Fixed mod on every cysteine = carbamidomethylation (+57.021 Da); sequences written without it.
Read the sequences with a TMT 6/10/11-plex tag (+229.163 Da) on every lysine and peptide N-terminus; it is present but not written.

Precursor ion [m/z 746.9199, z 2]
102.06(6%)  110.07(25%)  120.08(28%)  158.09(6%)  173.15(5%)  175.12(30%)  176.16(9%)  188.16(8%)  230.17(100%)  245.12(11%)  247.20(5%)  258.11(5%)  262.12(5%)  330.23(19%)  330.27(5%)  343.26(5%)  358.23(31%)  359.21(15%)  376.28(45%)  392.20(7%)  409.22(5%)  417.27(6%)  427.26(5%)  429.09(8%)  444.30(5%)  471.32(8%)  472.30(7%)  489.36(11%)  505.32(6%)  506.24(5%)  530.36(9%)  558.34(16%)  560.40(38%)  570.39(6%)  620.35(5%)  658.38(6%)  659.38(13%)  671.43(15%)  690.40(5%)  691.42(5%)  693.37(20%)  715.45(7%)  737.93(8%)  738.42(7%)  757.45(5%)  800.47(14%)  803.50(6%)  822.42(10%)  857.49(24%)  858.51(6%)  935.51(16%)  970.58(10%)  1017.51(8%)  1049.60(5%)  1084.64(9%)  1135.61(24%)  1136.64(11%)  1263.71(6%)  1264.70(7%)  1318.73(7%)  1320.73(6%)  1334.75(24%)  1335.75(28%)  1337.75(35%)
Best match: QSILEGLNFSR [99%]
PTMs: only the fixed ones
Chemical formula: C63[13C]4H110N17[15N]O20
Calculated monoisotopic mass: 1491.8248 Da
Mass error: +0.3 ppm
Cleavages seen: 8 of 10
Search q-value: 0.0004
Order not shown by the fragments: S2-I3, F9-S10
Peak annotations: 175.12 -> y1; 409.22 -> y3; 693.37 -> y6; 1135.61 -> y10; 358.23 -> b1; 558.34 -> b3; 671.43 -> b4; 800.47 -> b5; 857.49 -> b6; 970.58 -> b7; 1318.73 -> b10; 158.09 -> y1-NH3; 245.12 -> y2-NH3; 392.20 -> y3-NH3; 506.24 -> y4-NH3; 427.26 -> b2-H2O; 330.23 -> a1; 417.27 -> a2; 530.36 -> a3; 102.06 -> Imm-E; 120.08 -> Imm-F; 230.17 -> cleaved tag

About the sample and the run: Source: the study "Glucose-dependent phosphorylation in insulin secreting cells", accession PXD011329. Origin (species): Rattus norvegicus. Sample details: strain: INS-1E; material: cell lysate; medium: Krebs-Ringer bicarbonate HEPES buffer; multiplexed conditions: high glucose 16.7 mM and low glucose 2.5 mM at 5, 30 and 60 min. Peptides were generated by digestion with trypsin. For these measurements the instrument was LTQ Orbitrap Elite.